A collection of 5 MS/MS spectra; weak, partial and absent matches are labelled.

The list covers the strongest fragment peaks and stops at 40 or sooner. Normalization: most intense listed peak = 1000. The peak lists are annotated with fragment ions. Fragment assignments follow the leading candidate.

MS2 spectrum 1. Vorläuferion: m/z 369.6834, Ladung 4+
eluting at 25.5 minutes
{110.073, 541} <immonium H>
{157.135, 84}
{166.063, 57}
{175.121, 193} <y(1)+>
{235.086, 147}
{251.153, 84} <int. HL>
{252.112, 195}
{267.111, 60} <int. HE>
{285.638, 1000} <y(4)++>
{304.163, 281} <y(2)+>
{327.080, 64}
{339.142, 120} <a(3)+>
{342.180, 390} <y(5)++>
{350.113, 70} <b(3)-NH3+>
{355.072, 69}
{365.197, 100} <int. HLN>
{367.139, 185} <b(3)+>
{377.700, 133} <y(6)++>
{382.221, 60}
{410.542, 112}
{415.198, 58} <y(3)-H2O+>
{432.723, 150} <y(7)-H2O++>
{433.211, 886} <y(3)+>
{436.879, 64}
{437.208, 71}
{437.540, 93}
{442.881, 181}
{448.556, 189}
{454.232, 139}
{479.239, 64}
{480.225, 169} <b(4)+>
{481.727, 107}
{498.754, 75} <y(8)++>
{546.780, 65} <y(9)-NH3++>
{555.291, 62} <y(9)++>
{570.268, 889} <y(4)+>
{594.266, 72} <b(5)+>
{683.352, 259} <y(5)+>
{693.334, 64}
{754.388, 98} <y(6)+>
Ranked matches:
1) NN[Deamidated]HLNQAIHEER [50%]
2) N[Deamidated]NHLNQAIHEER [50%]
Observed mass: 1474.704 Da

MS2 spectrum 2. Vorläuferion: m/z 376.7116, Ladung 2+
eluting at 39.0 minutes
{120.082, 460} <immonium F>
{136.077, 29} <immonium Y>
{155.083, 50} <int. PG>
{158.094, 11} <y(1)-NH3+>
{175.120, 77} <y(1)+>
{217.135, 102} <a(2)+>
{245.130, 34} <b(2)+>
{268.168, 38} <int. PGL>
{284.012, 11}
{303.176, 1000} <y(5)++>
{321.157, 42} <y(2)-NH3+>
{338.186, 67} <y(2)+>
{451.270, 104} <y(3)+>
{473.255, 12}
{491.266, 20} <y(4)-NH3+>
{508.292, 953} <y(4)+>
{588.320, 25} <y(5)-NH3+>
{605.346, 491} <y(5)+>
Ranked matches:
1) FPGLYR [99%]
Bonds covered: 5 of 5
Observed mass: 751.409 Da

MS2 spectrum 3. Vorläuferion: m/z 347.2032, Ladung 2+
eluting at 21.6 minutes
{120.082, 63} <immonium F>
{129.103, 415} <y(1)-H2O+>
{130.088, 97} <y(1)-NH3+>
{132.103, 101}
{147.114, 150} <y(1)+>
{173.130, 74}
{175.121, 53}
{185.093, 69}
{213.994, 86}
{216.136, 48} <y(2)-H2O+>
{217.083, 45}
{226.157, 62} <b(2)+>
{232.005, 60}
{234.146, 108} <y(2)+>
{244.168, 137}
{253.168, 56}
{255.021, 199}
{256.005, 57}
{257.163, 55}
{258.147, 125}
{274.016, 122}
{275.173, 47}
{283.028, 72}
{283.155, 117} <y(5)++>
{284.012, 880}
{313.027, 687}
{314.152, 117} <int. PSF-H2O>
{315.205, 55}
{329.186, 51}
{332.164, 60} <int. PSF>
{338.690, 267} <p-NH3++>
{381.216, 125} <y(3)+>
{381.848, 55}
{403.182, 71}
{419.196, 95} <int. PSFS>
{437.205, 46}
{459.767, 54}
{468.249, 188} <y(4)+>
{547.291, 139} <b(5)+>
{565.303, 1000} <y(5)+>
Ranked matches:
1) KPSFSK [98%]
Bonds covered: 5 of 5
Observed mass: 692.392 Da

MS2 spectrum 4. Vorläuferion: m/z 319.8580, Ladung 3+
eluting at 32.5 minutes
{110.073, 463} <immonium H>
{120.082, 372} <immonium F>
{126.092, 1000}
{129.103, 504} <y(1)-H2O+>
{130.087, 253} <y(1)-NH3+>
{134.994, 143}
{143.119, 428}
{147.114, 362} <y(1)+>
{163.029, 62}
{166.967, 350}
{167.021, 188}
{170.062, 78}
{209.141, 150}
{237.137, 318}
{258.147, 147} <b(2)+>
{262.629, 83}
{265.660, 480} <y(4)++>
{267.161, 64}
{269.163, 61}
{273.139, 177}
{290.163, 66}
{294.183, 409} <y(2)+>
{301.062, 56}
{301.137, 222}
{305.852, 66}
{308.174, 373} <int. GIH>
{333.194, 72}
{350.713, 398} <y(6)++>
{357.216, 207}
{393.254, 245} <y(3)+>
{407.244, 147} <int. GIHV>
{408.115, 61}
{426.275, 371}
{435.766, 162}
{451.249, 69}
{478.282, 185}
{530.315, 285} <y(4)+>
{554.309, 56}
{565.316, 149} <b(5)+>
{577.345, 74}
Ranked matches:
1) [Acetyl]-SKGIHVFK [98%]
Bonds covered: 5 of 7
Observed mass: 956.552 Da

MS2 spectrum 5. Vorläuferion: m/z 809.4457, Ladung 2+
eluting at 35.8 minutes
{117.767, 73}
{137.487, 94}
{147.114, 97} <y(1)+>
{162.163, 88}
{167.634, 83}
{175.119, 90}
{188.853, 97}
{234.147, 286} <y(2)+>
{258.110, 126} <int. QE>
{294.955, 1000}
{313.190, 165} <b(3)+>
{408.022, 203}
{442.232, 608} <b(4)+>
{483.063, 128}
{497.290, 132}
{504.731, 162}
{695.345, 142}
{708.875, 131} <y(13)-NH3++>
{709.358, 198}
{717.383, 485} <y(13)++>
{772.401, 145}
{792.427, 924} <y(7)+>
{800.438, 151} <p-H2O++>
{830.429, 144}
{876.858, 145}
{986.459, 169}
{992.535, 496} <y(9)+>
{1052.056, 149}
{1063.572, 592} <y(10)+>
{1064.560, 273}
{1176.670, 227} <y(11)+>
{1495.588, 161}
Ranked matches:
1) IAQEIASLSKEDVSK [99%]
Bonds covered: 8 of 14
Observed mass: 1616.877 Da

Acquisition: The sample comes from Homo sapiens. Proteolysis: trypsin. Fragmentation used: HCD.